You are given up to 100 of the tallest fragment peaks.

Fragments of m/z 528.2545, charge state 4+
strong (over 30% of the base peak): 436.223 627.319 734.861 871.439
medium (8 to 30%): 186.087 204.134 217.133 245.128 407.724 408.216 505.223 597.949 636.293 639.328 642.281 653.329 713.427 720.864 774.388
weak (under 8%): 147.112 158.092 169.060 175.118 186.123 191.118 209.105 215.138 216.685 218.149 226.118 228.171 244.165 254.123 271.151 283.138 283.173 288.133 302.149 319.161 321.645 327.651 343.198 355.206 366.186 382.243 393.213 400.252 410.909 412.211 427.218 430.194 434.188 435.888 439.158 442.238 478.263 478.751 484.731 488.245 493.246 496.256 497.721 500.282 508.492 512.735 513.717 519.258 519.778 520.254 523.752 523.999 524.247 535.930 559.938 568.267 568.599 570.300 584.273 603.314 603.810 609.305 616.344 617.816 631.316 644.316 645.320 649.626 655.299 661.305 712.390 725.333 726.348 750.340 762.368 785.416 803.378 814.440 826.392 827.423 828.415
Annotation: 147.11 (y1), 204.13 (y2), 319.16 (y3), 434.19 (y4), 505.22 (y5), 642.28 (y6), 321.65 (y6^2), 568.27 (y16^3), 271.15 (b2), 496.26 (b8^2), 617.82 (b11^2), 412.21 (b11^3), 653.33 (b12^2), 435.89 (b12^3), 734.86 (b13^2), 535.93 (b14^3), 597.95 (b16^3), 636.29 (b17^3), 655.30 (b18^3), 186.12 (y2-18), 254.12 (b2-17), 726.35 (b13-17^2), 523.75 (precursor-18^4), 524.00 (precursor-17^4), 439.16 (internal HADD), 524.25 (precursor-17^4 isotope), 568.60 (y16^3 isotope)
Candidate: NRHPGWSRGSVAYHADDGK - 99%
Modified residues: none; Elemental formula: C90H132N32O28; Calculated mass: 2108.9889 Da; Error: +0.0 ppm; Intensity explained: 31%; Source protein: SPRY domain containing 3 (Spryd3, E9Q9B3); Position in protein: 286-304; Protein's organism: Mus musculus; Order not shown by the fragments: N1-R2, P4-R8, G9-V11

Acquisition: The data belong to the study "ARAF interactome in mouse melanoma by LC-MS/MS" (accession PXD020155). Species sampled: Mus musculus. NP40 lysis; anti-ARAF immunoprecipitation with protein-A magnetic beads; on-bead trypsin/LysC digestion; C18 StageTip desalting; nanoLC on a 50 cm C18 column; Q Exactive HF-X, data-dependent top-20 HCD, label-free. Experimental condition: strain: NRAS-mutated mouse melanoma cells; material: cultured melanoma cells; medium: HAM F-12 with 10% fetal bovine serum; extract: anti-ARAF immunoprecipitation, on-bead tryptic digest. Digestion was done with trypsin. How were the spectra acquired? On Q Exactive HF-X, using HCD.